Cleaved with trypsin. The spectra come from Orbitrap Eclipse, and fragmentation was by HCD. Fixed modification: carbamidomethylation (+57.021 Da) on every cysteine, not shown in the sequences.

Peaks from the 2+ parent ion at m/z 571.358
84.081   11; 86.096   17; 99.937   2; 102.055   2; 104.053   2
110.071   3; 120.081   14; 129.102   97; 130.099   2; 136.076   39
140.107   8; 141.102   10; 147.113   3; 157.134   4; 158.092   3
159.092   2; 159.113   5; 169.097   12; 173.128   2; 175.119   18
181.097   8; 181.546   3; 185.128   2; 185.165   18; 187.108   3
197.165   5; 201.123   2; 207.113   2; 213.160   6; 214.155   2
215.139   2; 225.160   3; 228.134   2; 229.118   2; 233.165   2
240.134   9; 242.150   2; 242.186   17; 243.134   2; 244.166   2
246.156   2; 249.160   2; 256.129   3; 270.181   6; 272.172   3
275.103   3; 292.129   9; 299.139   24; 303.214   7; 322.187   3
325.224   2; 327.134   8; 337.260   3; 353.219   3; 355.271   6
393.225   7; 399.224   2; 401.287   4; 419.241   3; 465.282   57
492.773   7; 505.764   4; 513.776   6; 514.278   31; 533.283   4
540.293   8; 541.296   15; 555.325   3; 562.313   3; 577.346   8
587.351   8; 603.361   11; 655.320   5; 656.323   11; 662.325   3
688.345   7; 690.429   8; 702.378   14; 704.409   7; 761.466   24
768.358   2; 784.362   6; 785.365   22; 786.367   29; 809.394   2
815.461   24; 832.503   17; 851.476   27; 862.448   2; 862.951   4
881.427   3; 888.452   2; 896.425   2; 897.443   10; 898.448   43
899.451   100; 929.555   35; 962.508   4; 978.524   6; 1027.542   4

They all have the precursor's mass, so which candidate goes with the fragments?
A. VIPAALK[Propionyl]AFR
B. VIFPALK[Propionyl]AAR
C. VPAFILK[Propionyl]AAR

Select A (VIPAALK[Propionyl]AFR). Series b and y, matched ions: 10 for A, 5 for B and 2 for C.

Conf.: 90%
Assigned peaks: 86.096 imm L/I, 120.081 imm F, 158.092 y1-NH3, 175.119 y1, 185.165 a2, 213.160 b2, 240.134 PAA internal, 322.187 y2, 353.219 IPAA internal, 393.225 y3, 465.282 y8++, 577.346 y4, 690.429 y5, 761.466 y6, 832.503 y7, 929.555 y8